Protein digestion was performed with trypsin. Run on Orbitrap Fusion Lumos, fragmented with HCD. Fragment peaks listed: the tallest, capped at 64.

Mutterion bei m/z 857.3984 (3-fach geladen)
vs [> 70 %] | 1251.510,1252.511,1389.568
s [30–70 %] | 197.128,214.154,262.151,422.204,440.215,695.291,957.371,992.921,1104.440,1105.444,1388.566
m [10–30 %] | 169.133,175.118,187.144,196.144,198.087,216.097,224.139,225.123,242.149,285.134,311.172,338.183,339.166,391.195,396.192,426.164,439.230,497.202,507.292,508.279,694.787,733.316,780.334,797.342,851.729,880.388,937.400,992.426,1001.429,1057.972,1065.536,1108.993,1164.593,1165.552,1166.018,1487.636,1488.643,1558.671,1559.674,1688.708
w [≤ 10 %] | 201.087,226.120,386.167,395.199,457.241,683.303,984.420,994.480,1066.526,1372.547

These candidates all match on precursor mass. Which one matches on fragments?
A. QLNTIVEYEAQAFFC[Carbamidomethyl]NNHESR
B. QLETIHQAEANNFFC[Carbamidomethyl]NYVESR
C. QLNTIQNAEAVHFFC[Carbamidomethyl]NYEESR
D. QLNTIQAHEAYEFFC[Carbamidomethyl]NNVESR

Candidate C, QLNTIQNAEAVHFFC[Carbamidomethyl]NYEESR. Ion types: b and y; matched: 5 for A, 4 for B, 14 for C and 5 for D.

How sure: secure, 99%
Labelled peaks:
175.118,y1
198.087,internal-NT-H2O
201.087,internal-AE
214.154,a2
216.097,internal-NT
224.139,b2-H2O
225.123,b2-NH3
242.149,b2
262.151,y2
285.134,internal-HF
338.183,b3-H2O
339.166,b3-NH3
386.167,internal-NAEA
391.195,y3
439.230,b4-H2O
440.215,b4-NH3
457.241,b4
683.303,y5
694.787,y10²⁺
797.342,y6
957.371,y7
992.426,y16-NH3²⁺
992.921,y16-NH3²⁺ 13C
1065.536,b10-H2O
1104.440,y8
1105.444,y8 13C
1164.593,b11-H2O
1251.510,y9
1252.511,y9 13C
1388.566,y10
1487.636,y11
1488.643,y11 13C
1558.671,y12
1559.674,y12 13C